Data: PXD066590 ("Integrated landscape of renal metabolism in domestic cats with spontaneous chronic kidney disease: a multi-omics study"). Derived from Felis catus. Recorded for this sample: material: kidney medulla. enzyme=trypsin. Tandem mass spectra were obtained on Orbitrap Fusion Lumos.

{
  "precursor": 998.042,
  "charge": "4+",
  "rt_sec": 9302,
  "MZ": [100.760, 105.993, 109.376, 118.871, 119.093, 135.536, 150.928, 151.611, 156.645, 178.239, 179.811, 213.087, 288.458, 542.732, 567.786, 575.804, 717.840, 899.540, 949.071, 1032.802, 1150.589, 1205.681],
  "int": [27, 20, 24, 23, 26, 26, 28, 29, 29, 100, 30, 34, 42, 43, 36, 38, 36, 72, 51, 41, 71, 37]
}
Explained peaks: y10++ at 575.804; b13++ at 899.540; b14++ at 949.071; y10 at 1150.589; b19++ at 1205.681
Potential peptides:
- [TMT6plex]-NLGELITTLNAAK[TMT6plex]VPADTEVVC[Carbamidomethyl]APPTAYIDFAR, tentative